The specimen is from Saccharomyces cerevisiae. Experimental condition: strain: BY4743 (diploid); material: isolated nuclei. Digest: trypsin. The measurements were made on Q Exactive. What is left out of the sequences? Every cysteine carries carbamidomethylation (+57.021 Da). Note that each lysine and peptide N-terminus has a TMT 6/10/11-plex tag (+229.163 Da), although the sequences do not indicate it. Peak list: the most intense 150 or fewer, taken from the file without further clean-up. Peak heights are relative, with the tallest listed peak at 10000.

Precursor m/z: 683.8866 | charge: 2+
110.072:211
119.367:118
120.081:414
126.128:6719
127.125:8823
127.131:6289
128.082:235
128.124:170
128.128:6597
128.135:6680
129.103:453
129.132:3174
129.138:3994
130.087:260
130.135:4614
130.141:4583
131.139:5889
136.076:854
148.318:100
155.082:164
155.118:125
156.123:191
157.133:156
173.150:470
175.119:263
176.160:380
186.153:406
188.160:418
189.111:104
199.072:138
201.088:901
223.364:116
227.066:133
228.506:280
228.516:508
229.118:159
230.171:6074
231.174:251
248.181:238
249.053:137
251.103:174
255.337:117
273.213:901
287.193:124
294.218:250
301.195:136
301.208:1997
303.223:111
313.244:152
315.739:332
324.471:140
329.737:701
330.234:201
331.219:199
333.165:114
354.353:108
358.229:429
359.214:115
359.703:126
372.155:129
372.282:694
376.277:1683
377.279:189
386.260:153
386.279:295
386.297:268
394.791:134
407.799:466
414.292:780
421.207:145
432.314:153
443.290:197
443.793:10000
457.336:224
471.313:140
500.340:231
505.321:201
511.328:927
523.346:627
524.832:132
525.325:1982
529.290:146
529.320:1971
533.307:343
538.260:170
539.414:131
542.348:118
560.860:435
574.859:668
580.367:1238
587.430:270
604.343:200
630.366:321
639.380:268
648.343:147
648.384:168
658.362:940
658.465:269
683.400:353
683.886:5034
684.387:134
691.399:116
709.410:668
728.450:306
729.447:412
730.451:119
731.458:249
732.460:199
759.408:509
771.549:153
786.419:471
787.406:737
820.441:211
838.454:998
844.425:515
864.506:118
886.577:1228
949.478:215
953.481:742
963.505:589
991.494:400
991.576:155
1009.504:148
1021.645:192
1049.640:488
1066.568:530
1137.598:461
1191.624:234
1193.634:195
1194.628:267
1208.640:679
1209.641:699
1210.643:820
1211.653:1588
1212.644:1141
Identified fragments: y1 = 376.28, y2 = 523.35, y3 = 580.37, y4 = 709.41, y5 = 838.45, y6 = 953.48, y7 = 1066.57, b1 = 301.21, b2 = 414.29, b3 = 529.32, b4 = 658.36, b5 = 787.41, b6 = 844.43, b7 = 991.49, y4-H2O = 691.40, y5-H2O = 820.44, a1 = 273.21, a2 = 386.30, a4 = 630.37, a5 = 759.41, a7 = 963.51, precursor^2 = 683.89, immonium F = 120.08, whole tag = 230.17, reporter = 126.13, reporter = 127.13, reporter = 127.13, reporter = 128.12, reporter = 128.13, reporter = 128.14, reporter = 129.13, reporter = 129.14, reporter = 130.14, reporter = 130.14, reporter = 131.14, whole tag 13C = 231.17, y1 13C = 377.28, precursor^2 13C = 684.39
Candidate: AIDEEGFK 99%
Modifications: only the fixed ones; Molecular formula: C56[13C]8H101N11[15N]2O19; Intensity explained: 68%; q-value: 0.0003; From protein: Replication factor C subunit 1 (RFC1, P38630); Protein positions: 220-227; Taxon: Saccharomyces cerevisiae; Order not fixed by the main ion series: none